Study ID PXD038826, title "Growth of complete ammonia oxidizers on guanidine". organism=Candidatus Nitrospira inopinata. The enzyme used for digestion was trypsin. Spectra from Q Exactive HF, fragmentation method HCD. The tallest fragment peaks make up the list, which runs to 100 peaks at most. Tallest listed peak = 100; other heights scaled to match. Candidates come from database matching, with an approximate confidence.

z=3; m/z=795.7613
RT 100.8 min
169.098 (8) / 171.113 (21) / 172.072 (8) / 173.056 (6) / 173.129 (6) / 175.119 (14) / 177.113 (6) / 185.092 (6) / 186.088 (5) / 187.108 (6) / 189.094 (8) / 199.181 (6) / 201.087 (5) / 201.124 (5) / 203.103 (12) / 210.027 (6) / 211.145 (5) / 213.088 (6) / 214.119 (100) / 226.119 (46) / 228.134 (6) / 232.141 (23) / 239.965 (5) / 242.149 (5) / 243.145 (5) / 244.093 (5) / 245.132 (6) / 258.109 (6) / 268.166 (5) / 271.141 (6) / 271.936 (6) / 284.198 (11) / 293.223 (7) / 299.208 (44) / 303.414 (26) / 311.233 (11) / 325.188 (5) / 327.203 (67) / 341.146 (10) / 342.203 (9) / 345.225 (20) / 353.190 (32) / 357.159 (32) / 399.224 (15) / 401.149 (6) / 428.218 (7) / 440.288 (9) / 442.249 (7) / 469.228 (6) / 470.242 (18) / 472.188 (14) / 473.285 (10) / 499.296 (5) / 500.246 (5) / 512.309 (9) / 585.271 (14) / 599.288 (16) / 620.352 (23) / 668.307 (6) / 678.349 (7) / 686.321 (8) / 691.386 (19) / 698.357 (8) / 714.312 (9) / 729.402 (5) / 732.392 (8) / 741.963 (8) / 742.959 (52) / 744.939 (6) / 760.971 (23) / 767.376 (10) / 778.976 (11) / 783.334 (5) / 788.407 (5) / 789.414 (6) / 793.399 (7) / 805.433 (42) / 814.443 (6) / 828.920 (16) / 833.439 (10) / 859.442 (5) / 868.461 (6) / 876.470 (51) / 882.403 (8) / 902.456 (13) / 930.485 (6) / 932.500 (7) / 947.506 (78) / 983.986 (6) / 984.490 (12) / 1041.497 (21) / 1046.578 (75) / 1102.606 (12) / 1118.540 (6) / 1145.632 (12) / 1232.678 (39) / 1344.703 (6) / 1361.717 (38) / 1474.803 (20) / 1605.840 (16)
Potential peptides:
- [Carbamyl]-LGLLDPQMIESVVAANAFQIGR (confidence 0.80)
Observed mass: 2384.262 Da
Labelled peaks: 214.119 b2, 947.506 y9, 1046.578 y10, 327.203 b3, 876.470 y8, 226.119 int(PQ), 299.208 a3, 805.433 y7, 1232.678 y12, 1361.717 y13, 357.159 int(PQM), 232.141 y2, 620.352 y5, 171.113 int(GL), 345.225 y3, 1474.803 y14, 691.386 y6, 470.242 int(PQMI), 1605.840 y15, 599.288 int(PQMIE), 399.224 int(GLLD), 472.188 int(DPQM), 175.119 y1, 284.198 int(GLL), 473.285 y4, 341.146 int(DPQ), 342.203 int(LLD), 440.288 b4, 169.098 int(SV-H2O), 686.321 int(PQMIES), 185.092 int(DP-CO), 930.485 y9-NH3, 187.108 int(SV), 245.132 int(MI), 1344.703 y13-NH3, 213.088 int(DP), 788.407 y7-NH3, 186.088 int(AN), 859.442 y8-NH3, 242.149 int(QI)